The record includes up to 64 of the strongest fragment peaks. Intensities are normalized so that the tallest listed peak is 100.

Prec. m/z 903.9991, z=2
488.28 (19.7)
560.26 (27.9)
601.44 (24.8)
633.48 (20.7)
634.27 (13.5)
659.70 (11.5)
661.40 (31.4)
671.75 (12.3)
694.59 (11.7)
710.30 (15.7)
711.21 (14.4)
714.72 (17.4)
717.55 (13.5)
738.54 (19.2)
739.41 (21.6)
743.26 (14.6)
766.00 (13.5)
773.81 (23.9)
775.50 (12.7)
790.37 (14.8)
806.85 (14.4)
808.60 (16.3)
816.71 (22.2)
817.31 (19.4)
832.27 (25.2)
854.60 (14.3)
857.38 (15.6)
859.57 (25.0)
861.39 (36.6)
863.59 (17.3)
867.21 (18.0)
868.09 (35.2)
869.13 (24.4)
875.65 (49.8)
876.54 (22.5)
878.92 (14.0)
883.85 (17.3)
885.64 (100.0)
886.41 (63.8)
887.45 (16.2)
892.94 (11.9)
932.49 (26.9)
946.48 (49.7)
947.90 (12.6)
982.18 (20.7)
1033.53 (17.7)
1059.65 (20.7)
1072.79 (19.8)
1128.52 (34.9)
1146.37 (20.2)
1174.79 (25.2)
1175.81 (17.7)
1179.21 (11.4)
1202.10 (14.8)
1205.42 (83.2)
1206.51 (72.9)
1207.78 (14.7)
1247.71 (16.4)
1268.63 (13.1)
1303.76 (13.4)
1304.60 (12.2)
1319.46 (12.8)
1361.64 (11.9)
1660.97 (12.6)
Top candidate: VQYLEDIATLTGGTVVK, confident, 99%
PTMs: none; Formula: C81H135N19O27; Intensity explained: 31%; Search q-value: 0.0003; Protein: RuBisCO large subunit-binding protein subunit beta, chloroplastic (KP509_32G022500, A0A8T2QS04); Protein positions: 369-385; Organism: Ceratopteris richardii; Precursor neutral mass: 1805.984 Da
Interpreted peaks:
560.26 → y6
633.48 → b5
661.40 → y7
790.37 → y15 2+
854.60 → y16 2+
861.39 → b7
875.65 → y9
876.54 → y9 isotope
932.49 → b8
946.48 → y10
1033.53 → b9
1059.65 → y11
1128.52 → b10-H2O
1174.79 → y12
1175.81 → y12 isotope
1247.71 → b11
1303.76 → y13
1361.64 → b13
1660.97 → b16

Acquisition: This sample is of Ceratopteris richardii origin. Conditions of this sample: run type: fraction series; material: frond extract; extract: native extract, size exclusion chromatography. Protease for the digest: trypsin. The peptides were measured on Orbitrap Fusion. MS2 resolution: low (0.5 m/z tolerance).